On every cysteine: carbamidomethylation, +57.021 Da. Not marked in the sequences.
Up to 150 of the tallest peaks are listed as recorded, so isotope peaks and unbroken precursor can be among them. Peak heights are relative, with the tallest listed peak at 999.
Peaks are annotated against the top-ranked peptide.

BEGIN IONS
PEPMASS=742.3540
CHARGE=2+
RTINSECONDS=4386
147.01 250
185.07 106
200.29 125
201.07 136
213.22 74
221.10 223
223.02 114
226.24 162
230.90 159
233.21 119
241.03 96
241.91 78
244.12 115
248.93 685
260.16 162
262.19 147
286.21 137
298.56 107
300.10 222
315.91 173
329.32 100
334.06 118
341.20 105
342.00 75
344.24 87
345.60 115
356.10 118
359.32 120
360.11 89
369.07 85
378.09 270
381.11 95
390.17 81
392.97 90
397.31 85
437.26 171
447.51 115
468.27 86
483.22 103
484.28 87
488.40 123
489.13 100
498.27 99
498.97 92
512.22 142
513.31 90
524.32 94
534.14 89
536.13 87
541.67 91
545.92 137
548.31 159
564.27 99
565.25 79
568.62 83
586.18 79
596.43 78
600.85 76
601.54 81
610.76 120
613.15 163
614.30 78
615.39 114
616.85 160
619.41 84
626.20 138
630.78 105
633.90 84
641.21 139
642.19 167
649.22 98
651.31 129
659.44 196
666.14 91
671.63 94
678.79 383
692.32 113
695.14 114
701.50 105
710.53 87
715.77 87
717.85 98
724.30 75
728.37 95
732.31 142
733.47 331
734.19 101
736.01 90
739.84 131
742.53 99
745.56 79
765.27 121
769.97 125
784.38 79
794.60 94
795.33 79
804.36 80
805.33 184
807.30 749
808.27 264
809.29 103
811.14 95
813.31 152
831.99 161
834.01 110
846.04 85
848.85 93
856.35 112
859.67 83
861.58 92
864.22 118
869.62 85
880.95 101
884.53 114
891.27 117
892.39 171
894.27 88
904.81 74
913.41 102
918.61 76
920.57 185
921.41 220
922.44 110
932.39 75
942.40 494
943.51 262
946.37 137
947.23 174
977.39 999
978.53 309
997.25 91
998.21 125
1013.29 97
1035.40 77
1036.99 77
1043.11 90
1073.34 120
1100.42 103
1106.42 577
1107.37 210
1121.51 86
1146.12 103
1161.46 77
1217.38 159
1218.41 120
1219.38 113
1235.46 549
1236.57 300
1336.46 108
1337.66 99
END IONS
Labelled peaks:
- 147.01: y1 +K
- 260.16: y2 +L
- 807.30: y7
- 977.39: y9 +GL
- 1106.42: y10 +E
- 1235.46: y11 +E
- 1336.46: y12 +T
- 248.93: b2 +M(ox)T
- 378.09: b3 +E
- 734.19: b7
- 586.18: y5-NH3
- 732.31: y6-H2O
- 230.90: b2-H2O
- 536.13: a5
- 489.13: b4-H2O or y9^2
- 733.47: parent-H2O^2
- 808.27: y7+i
- 978.53: y9+i
- 1107.37: y10+i
- 1236.57: y11+i
Putative peptide: M(ox)TEEGLGFDEVLK - secure, 99%
Modifications: oxidation on M1
Chemical formula: C64H102N14O24S
Error: +1.5 ppm
Bonds covered: 8 of 12
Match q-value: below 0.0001
Taxon: Filifactor alocis
Observed mass: 1482.693 Da

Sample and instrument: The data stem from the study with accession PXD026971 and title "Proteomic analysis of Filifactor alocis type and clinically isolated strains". The sample material stems from Filifactor alocis. Plate-grown cells (FAA, anaerobic, 3 days) suspended in PBS, digested with PreOmics iST kit; nano-LC C18 (EASY-Spray) 110 min gradient, Orbitrap Fusion DDA, HCD ion trap MS/MS; pooled reference sample for Progenesis label-free quantification. The sample: material: cells; medium: fastidious anaerobe agar; time: 3 days; extract: tryptic digest (PreOmics iST). The protein sample was treated with trypsin for digestion. Instrument used: Orbitrap Fusion. Fragmentation used: HCD. Expect fragment mass errors of up to 0.5 m/z.